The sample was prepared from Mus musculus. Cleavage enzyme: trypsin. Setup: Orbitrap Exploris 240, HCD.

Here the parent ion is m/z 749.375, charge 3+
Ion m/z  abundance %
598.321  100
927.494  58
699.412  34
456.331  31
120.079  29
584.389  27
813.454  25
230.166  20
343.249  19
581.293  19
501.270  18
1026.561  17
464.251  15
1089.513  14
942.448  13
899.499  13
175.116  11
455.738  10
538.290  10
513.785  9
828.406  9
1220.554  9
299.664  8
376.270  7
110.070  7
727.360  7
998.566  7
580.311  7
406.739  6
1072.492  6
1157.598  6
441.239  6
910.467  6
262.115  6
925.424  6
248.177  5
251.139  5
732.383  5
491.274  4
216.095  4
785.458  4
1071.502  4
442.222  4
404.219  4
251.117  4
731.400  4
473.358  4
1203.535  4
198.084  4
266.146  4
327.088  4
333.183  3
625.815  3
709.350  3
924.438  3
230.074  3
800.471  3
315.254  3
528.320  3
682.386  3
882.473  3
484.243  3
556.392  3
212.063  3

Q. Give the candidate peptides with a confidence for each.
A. (+229.16)-LLQDNNVMFNTEPPAGTR (0.99)

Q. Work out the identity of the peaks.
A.
mz,ion
175.116,y1+
333.183,y3+
404.219,y4+
501.270,y5+
251.139,y5++
598.321,y6+
299.664,y6++
727.360,y7+
828.406,y8+
942.448,y9+
1089.513,y10+
1220.554,y11+
343.249,b1+
456.331,b2+
584.389,b3+
699.412,b4+
813.454,b5+
927.494,b6+
1026.561,b7+
1157.598,b8+
484.243,y5-NH3+
580.311,y6-H2O+
581.293,y6-NH3+
709.350,y7-H2O+
924.438,y9-H2O+
925.424,y9-NH3+
1071.502,y10-H2O+
1072.492,y10-NH3+
1203.535,y11-NH3+
682.386,b4-NH3+
910.467,b6-NH3+
315.254,a1+
556.392,a3+
785.458,a5+
899.499,a6+
998.566,a7+
198.084,int NT-H2O
216.095,int NT
230.074,int DN
262.115,int FN
266.146,int PPA
120.079,imm(F)
230.166,intact tag

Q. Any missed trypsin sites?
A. No.

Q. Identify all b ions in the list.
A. b1, b2, b3, b4, b5, b6, b7 and b8.